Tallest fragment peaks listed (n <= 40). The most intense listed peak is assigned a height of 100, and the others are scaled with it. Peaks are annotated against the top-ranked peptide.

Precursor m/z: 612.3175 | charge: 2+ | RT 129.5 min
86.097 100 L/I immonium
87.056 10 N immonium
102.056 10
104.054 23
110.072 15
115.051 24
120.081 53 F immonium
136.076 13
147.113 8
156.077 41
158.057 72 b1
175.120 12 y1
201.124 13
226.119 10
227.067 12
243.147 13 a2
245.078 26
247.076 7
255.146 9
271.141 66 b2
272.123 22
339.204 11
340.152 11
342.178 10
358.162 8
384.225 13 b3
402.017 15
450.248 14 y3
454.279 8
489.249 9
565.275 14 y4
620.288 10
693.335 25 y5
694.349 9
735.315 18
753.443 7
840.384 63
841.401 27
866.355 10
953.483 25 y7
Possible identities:
1) (+43.01)-NLLFQDFQR, 90%
Calculated mass: 1222.6095 Da; Precursor error: +9.0 ppm; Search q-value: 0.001; Protein match: Myosin motor domain-containing protein (NEMVEDRAFT_v1g60683, A7RUF8); Location: 167-175; Precursor neutral mass: 1222.620 Da; Stretches of unproven order: F7-Q8

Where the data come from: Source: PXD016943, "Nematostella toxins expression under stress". Derived from Nematostella vectensis. Three female polyps per tube frozen in liquid nitrogen, lysed in 8 M urea/400 mM ammonium bicarbonate, centrifuged, BCA assay; 10 µg protein analysed by LC-MS/MS on Q Exactive Plus, label-free quantification, technical triplicates. Experimental condition: material: whole polyps (3 females pooled); strain: North Carolina population; treatment: control (20 °C, normal conditions). Digestion was done with trypsin. Dissociation method: HCD.